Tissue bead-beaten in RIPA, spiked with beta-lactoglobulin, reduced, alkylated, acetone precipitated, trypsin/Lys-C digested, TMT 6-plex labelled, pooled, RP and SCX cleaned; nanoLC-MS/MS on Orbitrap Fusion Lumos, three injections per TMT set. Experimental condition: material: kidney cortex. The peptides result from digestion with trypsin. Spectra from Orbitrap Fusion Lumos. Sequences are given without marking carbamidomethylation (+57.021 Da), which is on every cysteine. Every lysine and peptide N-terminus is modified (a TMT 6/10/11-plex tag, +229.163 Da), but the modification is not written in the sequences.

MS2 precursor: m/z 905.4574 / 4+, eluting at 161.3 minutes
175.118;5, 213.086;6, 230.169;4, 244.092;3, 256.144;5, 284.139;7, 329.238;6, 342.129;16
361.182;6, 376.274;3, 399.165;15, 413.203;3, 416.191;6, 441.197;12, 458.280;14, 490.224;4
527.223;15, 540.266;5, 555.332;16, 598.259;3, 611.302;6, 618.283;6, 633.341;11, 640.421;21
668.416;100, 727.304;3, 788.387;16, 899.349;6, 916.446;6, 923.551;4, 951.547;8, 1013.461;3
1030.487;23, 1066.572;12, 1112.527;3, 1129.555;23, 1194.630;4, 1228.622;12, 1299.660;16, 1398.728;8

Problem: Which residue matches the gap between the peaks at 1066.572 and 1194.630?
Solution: The difference is 128.058, which corresponds to glutamine (Q), residue mass 128.059.

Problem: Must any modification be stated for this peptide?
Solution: The answer is no.

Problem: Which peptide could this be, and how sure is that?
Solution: VEPIPWDQAEGDLTPDEVVAVVNQGLQEGER
Confidence: very high

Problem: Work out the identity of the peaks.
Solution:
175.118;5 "y1", 213.086;6 "internal PD", 230.169;4 "whole tag", 244.092;3 "internal DQ", 256.144;5 "internal PW-CO", 284.139;7 "internal PW", 329.238;6 "b1", 342.129;16 "internal PDE"
361.182;6 "y3", 376.274;3 "unknown", 399.165;15 "internal PWD", 413.203;3 "unknown", 416.191;6 "unknown", 441.197;12 "internal PDEV", 458.280;14 "b2", 490.224;4 "y4"
527.223;15 "internal PWDQ", 540.266;5 "internal PDEVV", 555.332;16 "b3", 598.259;3 "internal PWDQA", 611.302;6 "internal PDEVVA", 618.283;6 "y5", 633.341;11 "unknown", 640.421;21 "a4"
668.416;100 "b4", 727.304;3 "internal PWDQAE", 788.387;16 "y7", 899.349;6 "unknown", 916.446;6 "y8", 923.551;4 "a6", 951.547;8 "b6", 1013.461;3 "y9-NH3"
1030.487;23 "y9", 1066.572;12 "b7", 1112.527;3 "y10-NH3", 1129.555;23 "y10", 1194.630;4 "b8", 1228.622;12 "y11", 1299.660;16 "y12", 1398.728;8 "y13"

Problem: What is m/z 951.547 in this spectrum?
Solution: The ion at m/z 951.547 is b6, corresponding to the first 6 residues (VEPIPW), charge 1+.

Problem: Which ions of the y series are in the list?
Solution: y1, y3, y4, y5, y7, y8, y9, y10, y11, y12 and y13.

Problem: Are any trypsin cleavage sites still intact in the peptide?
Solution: Zero.

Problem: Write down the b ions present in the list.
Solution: b1, b2, b3, b4, b6, b7 and b8.